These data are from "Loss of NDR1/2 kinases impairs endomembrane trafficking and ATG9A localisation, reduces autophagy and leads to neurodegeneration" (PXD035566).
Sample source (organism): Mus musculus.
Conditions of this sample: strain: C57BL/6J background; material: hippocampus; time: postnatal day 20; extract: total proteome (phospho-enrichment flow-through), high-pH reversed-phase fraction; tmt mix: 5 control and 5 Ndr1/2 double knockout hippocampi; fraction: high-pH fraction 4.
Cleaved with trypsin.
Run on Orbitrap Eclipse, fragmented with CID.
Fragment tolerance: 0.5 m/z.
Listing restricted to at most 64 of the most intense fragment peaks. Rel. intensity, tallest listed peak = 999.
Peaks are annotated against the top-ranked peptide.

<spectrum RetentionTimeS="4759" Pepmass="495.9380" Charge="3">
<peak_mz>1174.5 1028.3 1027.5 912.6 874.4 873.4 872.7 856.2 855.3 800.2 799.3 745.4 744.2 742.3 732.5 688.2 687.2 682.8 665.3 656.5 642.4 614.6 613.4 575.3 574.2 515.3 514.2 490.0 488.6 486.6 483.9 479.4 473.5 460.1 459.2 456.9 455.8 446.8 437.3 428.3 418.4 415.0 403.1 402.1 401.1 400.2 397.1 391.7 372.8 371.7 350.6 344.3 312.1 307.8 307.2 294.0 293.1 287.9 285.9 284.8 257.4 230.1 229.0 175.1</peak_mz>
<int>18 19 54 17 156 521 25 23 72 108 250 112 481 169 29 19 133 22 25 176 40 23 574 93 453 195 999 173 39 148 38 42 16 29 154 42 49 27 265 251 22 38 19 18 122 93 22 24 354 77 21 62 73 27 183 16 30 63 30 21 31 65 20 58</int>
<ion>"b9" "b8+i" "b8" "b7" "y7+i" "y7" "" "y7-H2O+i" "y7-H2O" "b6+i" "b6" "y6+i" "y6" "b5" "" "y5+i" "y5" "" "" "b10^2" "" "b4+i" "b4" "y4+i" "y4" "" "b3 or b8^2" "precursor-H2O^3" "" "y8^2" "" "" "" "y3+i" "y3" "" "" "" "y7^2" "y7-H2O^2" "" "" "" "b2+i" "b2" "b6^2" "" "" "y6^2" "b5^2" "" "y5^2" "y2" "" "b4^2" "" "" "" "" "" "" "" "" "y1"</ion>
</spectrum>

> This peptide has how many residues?
Its length is 11 residues.

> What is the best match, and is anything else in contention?
[+229.1629]-GNLVEGLDFHR, 0.99

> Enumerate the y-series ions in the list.
y1, y2, y3, y4, y5, y6, y7 and y8.

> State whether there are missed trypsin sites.
None were missed.

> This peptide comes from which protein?
Calcium/calmodulin-dependent protein kinase type II subunit alpha (Camk2a, P11798), residues 386 to 396.

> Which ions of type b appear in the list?
b2, b4, b5, b6, b7, b8, b9 and b10.